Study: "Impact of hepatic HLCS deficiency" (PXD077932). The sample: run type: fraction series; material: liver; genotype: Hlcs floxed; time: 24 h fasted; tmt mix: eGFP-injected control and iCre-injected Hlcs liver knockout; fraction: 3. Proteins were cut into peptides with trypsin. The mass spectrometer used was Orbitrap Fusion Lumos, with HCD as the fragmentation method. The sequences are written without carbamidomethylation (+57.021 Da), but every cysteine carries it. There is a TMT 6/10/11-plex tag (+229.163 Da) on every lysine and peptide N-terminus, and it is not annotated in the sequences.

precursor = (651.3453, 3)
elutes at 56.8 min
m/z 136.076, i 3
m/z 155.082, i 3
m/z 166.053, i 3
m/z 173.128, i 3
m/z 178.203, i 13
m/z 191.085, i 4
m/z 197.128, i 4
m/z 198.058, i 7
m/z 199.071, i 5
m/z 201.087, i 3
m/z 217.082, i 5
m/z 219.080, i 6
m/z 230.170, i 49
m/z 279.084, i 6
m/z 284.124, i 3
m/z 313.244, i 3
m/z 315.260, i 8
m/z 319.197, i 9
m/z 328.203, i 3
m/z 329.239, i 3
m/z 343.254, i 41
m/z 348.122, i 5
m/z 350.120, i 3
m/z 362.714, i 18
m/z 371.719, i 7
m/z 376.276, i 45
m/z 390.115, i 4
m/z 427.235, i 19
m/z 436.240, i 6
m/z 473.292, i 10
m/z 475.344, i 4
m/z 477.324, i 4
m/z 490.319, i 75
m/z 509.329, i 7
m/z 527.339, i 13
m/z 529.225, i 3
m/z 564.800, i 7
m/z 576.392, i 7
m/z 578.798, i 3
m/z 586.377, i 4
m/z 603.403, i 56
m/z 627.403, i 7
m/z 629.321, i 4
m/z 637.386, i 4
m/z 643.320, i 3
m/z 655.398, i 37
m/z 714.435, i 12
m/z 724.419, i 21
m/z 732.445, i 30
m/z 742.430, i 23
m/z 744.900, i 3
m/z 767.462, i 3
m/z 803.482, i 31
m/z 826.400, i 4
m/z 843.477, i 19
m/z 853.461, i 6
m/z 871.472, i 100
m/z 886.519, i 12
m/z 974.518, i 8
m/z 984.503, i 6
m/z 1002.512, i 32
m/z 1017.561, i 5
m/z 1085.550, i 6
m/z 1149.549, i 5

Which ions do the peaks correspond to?
376.276 y1
490.319 y2
603.403 y3
732.445 y4
803.482 y5
343.254 b1
527.339 b3
655.398 b4
742.430 b5
871.472 b6
1002.512 b7
1149.549 b8
473.292 y2-NH3
586.377 y3-NH3
714.435 y4-H2O
886.519 y6-CH4SO
1017.561 y7-CH4SO
509.329 b3-H2O
637.386 b4-H2O
724.419 b5-H2O
853.461 b6-H2O
984.503 b7-H2O
1085.550 b8-CH4SO
315.260 a1
627.403 a4
843.477 a6
974.518 a7
191.085 internal M[Oxidation]A-CO
199.071 internal SE-H2O
201.087 internal AE
217.082 internal SE
219.080 internal M[Oxidation]A
279.084 internal MM[Oxidation]
348.122 internal SEM
350.120 internal MM[Oxidation]A
529.225 internal PSQSE
230.170 cleaved tag

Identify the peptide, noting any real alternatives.
#1 LPSQSEMM[Oxidation]AEINK [secure]

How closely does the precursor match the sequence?
The theoretical value, m/z 651.3460, yields a relative error of -1.0 ppm.

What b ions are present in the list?
b1, b3, b4, b5, b6, b7 and b8.

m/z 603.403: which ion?
That's y3 at m/z 603.403, in other words the last 3 residues (INK), charge 1+.

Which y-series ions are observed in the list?
y1, y2, y3, y4 and y5.